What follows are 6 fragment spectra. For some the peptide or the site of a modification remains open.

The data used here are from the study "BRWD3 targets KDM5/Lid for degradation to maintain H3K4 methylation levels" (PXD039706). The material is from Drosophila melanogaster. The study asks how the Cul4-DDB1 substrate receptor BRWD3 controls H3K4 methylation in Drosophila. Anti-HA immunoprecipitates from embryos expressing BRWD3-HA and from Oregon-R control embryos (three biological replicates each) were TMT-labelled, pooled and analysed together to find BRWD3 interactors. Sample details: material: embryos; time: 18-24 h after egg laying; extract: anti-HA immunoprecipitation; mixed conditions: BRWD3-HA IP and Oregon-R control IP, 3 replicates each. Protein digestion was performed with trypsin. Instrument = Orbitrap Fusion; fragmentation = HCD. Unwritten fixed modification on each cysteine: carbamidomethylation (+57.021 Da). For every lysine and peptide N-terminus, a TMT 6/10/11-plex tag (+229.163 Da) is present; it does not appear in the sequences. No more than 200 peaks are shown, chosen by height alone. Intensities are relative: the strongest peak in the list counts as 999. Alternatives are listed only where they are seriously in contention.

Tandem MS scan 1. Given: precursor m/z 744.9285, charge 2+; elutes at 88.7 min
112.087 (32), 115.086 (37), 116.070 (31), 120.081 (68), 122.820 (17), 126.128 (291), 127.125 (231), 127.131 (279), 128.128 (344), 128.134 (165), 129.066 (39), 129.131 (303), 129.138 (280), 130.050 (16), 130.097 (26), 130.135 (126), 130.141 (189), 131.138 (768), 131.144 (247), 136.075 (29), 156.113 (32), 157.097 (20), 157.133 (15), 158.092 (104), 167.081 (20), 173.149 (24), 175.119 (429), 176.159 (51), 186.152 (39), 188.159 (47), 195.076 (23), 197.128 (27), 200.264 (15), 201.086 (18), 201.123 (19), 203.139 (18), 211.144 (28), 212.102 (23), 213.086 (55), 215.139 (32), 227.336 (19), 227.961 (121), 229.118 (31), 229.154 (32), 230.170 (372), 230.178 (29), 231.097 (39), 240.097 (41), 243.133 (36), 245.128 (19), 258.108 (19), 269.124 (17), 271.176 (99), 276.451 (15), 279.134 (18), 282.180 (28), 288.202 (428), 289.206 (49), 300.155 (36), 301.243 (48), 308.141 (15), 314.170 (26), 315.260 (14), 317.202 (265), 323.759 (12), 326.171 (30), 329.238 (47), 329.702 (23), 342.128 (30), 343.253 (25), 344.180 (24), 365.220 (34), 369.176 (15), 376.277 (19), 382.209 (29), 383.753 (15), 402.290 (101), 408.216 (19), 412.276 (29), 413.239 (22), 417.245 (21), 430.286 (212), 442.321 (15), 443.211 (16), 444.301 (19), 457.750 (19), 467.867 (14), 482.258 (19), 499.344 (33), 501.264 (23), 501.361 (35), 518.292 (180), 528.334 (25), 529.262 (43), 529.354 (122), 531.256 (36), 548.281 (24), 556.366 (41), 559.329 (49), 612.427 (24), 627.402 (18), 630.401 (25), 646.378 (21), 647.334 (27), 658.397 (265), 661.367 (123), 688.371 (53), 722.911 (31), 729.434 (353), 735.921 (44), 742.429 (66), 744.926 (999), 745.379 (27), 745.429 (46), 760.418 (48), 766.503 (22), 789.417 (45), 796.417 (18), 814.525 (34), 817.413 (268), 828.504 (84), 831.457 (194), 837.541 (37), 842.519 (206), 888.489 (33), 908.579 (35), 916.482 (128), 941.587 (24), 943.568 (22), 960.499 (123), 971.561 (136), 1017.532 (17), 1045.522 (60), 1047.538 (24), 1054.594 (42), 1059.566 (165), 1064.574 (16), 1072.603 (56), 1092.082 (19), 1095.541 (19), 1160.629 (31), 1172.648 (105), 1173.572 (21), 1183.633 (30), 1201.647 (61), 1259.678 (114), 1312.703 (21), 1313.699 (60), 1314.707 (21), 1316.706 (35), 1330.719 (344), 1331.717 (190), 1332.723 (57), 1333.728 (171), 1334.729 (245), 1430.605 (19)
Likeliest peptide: SIVEALETEIR, secure
PTMs: only the fixed ones; Calculated monoisotopic mass: 1487.8398 Da; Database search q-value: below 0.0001; Source protein: Short stop, isoform H (shot, A1Z9J3); Order not fixed by the main ion series: none
Explained peaks: 744.926 precursor++, 131.138 reporter ion, 175.119 y1, 288.202 y2, 230.170 cleaved tag, 729.434 b5, 128.128 reporter ion, 129.131 reporter ion, 126.128 reporter ion, 129.138 reporter ion, 127.131 reporter ion, 658.397 b4, 317.202 b1, 131.144 reporter ion, 127.125 reporter ion, 430.286 b2, 842.519 b6, 831.457 y7, 130.141 reporter ion, 518.292 y4, 128.134 reporter ion, 1059.566 y9, 971.561 b7, 130.135 reporter ion, 960.499 y8, 529.354 b3, 1172.648 y10, 158.092 y1-NH3, 402.290 a2, 271.176 y2-NH3, 1201.647 b9, 1072.603 b8, 213.086 internal-ET-H2O, 289.206 y2 iso1, 760.418 y6, 745.429 precursor++ iso1, 735.921 precursor-H2O++, 1054.594 b8-H2O, 231.097 internal-ET, 300.155 internal-VEA, 243.133 internal-LE, 501.361 a3, 814.525 a6, 112.087 imm(R-NH3), 215.139 internal-LE-CO, 229.118 internal-VE, 326.171 internal-LET-H2O, 1183.633 b9-H2O, 412.276 b2-H2O, 647.334 y5, 314.170 internal-EAL, 630.401 a4, 344.180 internal-LET, 501.264 y4-NH3, 943.568 a7, 413.239 internal-IVEA, 417.245 y3, 201.123 internal-VE-CO, 201.086 internal-EA, 443.211 internal-EALE

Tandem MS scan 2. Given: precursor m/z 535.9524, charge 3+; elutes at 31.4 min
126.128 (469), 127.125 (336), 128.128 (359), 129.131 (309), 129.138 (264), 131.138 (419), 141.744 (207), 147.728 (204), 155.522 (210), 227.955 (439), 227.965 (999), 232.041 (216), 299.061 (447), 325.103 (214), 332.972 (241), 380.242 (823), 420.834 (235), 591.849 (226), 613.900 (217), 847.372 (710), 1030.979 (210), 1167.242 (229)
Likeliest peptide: KGDPACDQTR, uncertain
Explained peaks: 380.242 b3++, 847.372 y7, 126.128 reporter ion, 131.138 reporter ion, 128.128 reporter ion, 127.125 reporter ion, 129.131 reporter ion, 129.138 reporter ion

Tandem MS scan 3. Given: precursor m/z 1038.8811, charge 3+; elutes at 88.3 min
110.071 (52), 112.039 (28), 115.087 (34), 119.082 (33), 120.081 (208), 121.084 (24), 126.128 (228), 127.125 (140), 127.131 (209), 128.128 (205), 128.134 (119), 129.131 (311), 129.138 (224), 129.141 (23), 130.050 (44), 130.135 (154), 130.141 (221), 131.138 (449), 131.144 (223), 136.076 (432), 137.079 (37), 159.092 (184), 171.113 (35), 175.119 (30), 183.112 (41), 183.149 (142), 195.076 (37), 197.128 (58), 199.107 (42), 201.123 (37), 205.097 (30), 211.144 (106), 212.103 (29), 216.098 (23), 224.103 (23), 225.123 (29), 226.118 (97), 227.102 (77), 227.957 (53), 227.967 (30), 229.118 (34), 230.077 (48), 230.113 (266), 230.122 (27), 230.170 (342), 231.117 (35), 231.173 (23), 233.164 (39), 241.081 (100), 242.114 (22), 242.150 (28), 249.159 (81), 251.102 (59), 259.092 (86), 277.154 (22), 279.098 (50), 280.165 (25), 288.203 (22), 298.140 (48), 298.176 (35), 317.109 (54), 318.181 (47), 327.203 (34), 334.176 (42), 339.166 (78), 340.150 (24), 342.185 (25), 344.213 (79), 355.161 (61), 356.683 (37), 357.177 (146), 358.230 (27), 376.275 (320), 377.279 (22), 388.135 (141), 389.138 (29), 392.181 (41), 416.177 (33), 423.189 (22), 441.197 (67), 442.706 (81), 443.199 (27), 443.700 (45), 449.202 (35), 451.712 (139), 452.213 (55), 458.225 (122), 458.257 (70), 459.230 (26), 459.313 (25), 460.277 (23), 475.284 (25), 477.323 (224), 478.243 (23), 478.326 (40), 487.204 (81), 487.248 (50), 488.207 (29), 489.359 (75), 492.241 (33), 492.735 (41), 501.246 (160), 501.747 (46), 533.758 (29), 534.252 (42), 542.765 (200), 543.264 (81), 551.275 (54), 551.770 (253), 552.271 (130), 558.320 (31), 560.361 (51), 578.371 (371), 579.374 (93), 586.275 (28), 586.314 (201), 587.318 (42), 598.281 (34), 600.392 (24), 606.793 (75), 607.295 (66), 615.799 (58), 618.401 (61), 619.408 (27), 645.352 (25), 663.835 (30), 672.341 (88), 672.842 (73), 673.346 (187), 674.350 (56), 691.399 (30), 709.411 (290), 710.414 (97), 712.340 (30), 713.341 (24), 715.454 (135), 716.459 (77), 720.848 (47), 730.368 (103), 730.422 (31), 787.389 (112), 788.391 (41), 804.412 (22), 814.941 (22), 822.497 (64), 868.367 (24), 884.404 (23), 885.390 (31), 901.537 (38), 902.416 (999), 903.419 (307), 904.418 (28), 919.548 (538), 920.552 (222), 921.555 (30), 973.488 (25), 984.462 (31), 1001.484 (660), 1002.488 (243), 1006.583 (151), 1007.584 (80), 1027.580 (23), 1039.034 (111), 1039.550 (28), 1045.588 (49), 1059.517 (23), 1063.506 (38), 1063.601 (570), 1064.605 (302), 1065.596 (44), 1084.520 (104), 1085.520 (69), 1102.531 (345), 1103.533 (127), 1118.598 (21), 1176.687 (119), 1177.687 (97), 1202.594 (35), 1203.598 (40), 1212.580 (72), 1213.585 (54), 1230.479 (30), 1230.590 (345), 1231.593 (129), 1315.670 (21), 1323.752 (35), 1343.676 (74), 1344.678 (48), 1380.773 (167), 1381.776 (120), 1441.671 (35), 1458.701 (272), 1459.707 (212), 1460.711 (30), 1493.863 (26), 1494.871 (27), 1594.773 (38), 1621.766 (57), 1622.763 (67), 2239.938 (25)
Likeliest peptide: NNQSGGDVTQIDYIGFIGSPIMTTK, secure
PTMs: only the fixed ones; Calculated monoisotopic mass: 3113.6109 Da; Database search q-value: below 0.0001; Source protein: Thioredoxin-like protein TXL (Txl, Q7KMR7); Order not fixed by the main ion series: none
Explained peaks: 902.416 b7, 1001.484 b8, 1063.601 y8, 919.548 y6, 131.138 reporter ion, 136.076 imm(Y), 578.371 y3, 1102.531 b9, 1230.590 b10, 230.170 cleaved tag, 376.275 y1, 129.131 reporter ion, 903.419 b7 iso1, 1064.605 y8 iso1, 709.411 y4, 1458.701 b12, 230.113 internal-TQ, 1002.488 b8 iso1, 126.128 reporter ion, 477.323 y2, 129.138 reporter ion, 131.144 reporter ion, 920.552 y6 iso1, 130.141 reporter ion, 1459.707 b12 iso1, 127.131 reporter ion, 120.081 imm(F), 128.128 reporter ion, 586.314 b3, 673.346 b4, 1380.773 y11, 130.135 reporter ion, 1006.583 y7, 357.177 internal-QID, 183.149 internal-PI-CO, 127.125 reporter ion, 1231.593 b10 iso1, 1103.533 b9 iso1, 458.225 internal-TQID, 1381.776 y11 iso1, 128.134 reporter ion, 1176.687 y9, 787.389 b6, 211.144 internal-PI, 1084.520 b9-H2O, 730.368 b5, 710.414 y4 iso1, 1177.687 y9 iso1, 579.374 y3 iso1, 249.159 internal-YI-CO, 1007.584 y7 iso1, 344.213 b1, 1343.676 b11, 1212.580 b10-H2O, 458.257 b2, 1085.520 b9-H2O iso1, 1622.763 b13 iso1, 822.497 y5, 251.102 internal-DY-CO, 1621.766 b13, 674.350 b4 iso1, 1213.585 b10-H2O iso1, 317.109 internal-SGGD, 560.361 y3-H2O, 279.098 internal-DY, 1045.588 y8-H2O, 230.077 internal-GGD, 1344.678 b11 iso1, 318.181 internal-IGF, 587.318 b3 iso1, 334.176 internal-YIG, 788.391 b6 iso1, 183.112 internal-VT-H2O, 392.181 internal-IDY, 478.326 y2 iso1, 1203.598 a10 iso1, 901.537 y6-H2O, 137.079 imm(Y) iso1, 201.123 internal-VT, 1441.671 b12-NH3, 1202.594 a10, 231.117 internal-TQ iso1, 298.176 internal-SPI, 1323.752 y10, 171.113 internal-IG, 449.202 internal-DYIG, 229.118 internal-ID, 558.320 a3, 885.390 b7-NH3, 984.462 b8-NH3, 1460.711 b12 iso2, 921.555 y6 iso2, 205.097 internal-GF, 691.399 y4-H2O, 212.103 internal-TQ-H2O, 904.418 b7 iso2, 242.150 internal-QI, 1494.871 y12 iso1, 1493.863 y12, 459.230 internal-TQID iso1, 280.165 internal-SPI-H2O, 459.313 y2-H2O, 645.352 a4, 973.488 a8, 342.185 internal-PIM, 121.084 imm(F) iso1, 884.404 b7-H2O, 216.098 internal-QS, 460.277 y6++, 224.103 internal-GSP-H2O, 129.141 reporter ion, 231.173 cleaved tag iso1, 277.154 internal-YI, 242.114 internal-GSP, 377.279 y1 iso1

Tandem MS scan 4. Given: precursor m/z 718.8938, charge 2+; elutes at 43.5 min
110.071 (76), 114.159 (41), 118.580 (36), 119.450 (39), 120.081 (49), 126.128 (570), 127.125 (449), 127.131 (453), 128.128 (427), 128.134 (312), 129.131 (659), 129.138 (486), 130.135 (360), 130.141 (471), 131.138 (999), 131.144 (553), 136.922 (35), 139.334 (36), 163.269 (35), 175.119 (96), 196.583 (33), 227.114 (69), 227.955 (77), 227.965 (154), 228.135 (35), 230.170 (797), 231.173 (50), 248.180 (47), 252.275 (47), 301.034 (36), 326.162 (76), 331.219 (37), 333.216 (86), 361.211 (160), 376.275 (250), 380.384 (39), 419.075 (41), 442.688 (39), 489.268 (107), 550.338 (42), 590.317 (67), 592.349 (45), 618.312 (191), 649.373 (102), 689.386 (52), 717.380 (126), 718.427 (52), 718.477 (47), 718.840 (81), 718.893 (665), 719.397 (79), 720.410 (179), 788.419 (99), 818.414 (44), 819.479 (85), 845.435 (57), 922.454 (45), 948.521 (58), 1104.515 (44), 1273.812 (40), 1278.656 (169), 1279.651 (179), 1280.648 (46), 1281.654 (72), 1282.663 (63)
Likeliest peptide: MQEVAGSEK, secure
PTMs: only the fixed ones; Calculated monoisotopic mass: 1435.7747 Da; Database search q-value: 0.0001; Order not fixed by the main ion series: V4-A5, S7-E8
Explained peaks: 131.138 reporter ion, 230.170 cleaved tag, 718.893 precursor++, 129.131 reporter ion, 126.128 reporter ion, 131.144 reporter ion, 129.138 reporter ion, 130.141 reporter ion, 127.131 reporter ion, 127.125 reporter ion, 128.128 reporter ion, 130.135 reporter ion, 128.134 reporter ion, 376.275 y1, 618.312 b3, 361.211 b1, 489.268 b2, 649.373 y4, 788.419 b5, 333.216 a1, 819.479 y6, 719.397 precursor++ iso1, 590.317 a3, 948.521 y7, 845.435 b6, 231.173 cleaved tag iso1, 592.349 y3, 228.135 internal-VAG

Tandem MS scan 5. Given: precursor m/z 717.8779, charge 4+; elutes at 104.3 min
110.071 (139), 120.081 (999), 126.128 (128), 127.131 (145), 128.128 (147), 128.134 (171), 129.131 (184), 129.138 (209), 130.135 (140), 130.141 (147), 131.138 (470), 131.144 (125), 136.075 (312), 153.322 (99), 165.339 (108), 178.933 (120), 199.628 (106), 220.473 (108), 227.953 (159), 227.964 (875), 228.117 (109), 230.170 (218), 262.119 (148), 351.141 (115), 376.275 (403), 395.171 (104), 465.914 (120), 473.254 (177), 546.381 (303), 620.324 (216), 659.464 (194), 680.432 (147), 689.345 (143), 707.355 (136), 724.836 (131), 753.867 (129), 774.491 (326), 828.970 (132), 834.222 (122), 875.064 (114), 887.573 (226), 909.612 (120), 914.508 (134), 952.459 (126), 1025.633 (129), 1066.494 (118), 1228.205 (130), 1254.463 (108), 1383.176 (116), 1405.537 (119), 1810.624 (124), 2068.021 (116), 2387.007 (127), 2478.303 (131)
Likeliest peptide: ENFSSTGNFGFGIQEHIDLGIK, probable
PTMs: only the fixed ones; Calculated monoisotopic mass: 2867.4860 Da; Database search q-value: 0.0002; Source protein: Large ribosomal subunit protein uL5 (RpL11, P46222); Order not fixed by the main ion series: E1-N2, S5-G7, F9-H16, G20-I21
Explained peaks: 120.081 imm(F), 131.138 reporter ion, 376.275 y1, 774.491 y5, 546.381 y3, 887.573 y6, 230.170 cleaved tag, 620.324 b3, 129.138 reporter ion, 659.464 y4, 129.131 reporter ion, 473.254 b2, 128.134 reporter ion, 262.119 internal-NF, 128.128 reporter ion, 130.141 reporter ion, 127.131 reporter ion, 689.345 b4-H2O, 130.135 reporter ion, 110.071 imm(H), 707.355 b4, 126.128 reporter ion, 952.459 b7, 131.144 reporter ion, 1066.494 b8

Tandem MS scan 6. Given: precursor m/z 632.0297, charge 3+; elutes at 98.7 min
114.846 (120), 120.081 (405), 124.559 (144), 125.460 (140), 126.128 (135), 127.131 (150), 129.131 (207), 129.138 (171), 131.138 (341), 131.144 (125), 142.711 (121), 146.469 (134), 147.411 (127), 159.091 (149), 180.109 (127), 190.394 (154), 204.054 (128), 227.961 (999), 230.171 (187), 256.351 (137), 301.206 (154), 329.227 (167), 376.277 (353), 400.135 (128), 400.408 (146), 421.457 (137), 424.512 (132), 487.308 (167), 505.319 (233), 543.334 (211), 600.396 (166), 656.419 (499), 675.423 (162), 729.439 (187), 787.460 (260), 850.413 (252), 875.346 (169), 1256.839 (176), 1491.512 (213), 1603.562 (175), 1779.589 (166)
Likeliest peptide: AELLMLGDFGLEK, secure
PTMs: only the fixed ones; Calculated monoisotopic mass: 1893.0687 Da; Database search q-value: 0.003; Source protein: Low molecular weight phosphotyrosine protein phosphatase 1 (primo-1, P82890); Order not fixed by the main ion series: E2-L3, L6-F9, G10-L11
Explained peaks: 656.419 b4, 120.081 imm(F), 376.277 y1, 131.138 reporter ion, 787.460 b5, 505.319 y2, 543.334 b3, 129.131 reporter ion, 230.171 cleaved tag, 129.138 reporter ion, 487.308 y2-H2O, 600.396 y3-H2O, 675.423 y4, 301.206 b1, 127.131 reporter ion, 126.128 reporter ion, 131.144 reporter ion